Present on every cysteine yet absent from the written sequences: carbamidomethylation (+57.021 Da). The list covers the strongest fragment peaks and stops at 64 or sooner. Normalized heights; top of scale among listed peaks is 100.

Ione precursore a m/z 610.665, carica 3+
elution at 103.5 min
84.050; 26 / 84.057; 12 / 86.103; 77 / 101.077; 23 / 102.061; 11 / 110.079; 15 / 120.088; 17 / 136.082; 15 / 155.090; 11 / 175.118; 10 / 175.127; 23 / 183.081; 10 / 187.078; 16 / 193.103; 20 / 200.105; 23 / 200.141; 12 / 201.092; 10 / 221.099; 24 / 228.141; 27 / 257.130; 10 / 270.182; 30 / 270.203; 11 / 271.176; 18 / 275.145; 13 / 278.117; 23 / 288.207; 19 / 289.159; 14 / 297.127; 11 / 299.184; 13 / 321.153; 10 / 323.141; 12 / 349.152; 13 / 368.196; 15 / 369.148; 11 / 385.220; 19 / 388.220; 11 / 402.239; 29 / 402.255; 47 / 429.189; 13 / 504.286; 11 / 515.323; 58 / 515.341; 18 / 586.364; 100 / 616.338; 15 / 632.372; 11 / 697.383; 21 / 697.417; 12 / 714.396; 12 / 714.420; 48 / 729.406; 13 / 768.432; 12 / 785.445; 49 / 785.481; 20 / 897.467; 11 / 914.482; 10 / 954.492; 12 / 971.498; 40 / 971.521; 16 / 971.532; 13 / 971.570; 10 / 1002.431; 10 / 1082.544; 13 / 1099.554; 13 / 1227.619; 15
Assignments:
175.118  y1
288.207  y2
402.239  y3
515.323  y4
586.364  y5
714.420  y6
785.445  y7
914.482  y8
971.532  y9
1099.554  y10
1227.619  y12
270.182  b3
271.176  y2-NH3
385.220  y3-NH3
697.383  y6-NH3
768.432  y7-NH3
897.467  y8-NH3
954.492  y9-NH3
1082.544  y10-NH3
349.152  internal GYGA
Assignment: VGIIGYGAQGEAQALNLR (99%)
Formula: C80H132N24O25; Calculated mass: 1828.9795 Da; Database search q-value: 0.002; Source protein: Ketol-acid reductoisomerase (NADP(+)) (ilvC, O25097); Protein positions: 21-38; Organism: Helicobacter pylori; Termini: one end was not made by the enzyme; Order not fixed by the main ion series: V1-I3, I4-Y6, G7-A8

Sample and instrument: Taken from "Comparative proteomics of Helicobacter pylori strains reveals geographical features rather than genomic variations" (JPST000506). Sample conditions: organism: Helicobacter pylori. Digestion: trypsin.